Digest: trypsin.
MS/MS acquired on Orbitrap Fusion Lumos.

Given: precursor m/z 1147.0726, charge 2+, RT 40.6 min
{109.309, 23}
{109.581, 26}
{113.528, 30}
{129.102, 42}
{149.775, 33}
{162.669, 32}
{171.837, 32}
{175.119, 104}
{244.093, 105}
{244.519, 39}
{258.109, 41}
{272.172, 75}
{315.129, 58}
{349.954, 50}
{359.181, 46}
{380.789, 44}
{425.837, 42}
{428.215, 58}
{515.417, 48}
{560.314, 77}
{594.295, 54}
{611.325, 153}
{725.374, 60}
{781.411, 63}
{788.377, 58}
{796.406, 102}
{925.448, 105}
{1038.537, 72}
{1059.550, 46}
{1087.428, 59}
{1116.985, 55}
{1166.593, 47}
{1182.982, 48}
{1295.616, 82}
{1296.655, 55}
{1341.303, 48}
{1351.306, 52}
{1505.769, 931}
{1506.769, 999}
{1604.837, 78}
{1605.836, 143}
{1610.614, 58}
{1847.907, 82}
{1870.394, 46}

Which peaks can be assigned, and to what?
1506.769 y13+ M+1; 1505.769 y13+; 611.325 y5+; 1605.836 y14+ M+1; 244.093 int(NE); 925.448 y8+; 175.119 y1+; 796.406 y7+; 1847.907 y16+; 1604.837 y14+; 272.172 y2+; 1038.537 y9+; 725.374 y6+; 315.129 b4-H2O+; 428.215 b5-H2O+; 788.377 b8+; 594.295 y5-NH3+; 1166.593 y10+; 258.109 int(EQ)

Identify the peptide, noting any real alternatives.
* GSSTINEVPIEQIEANPNQPR (0.99)

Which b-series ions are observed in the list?
b8.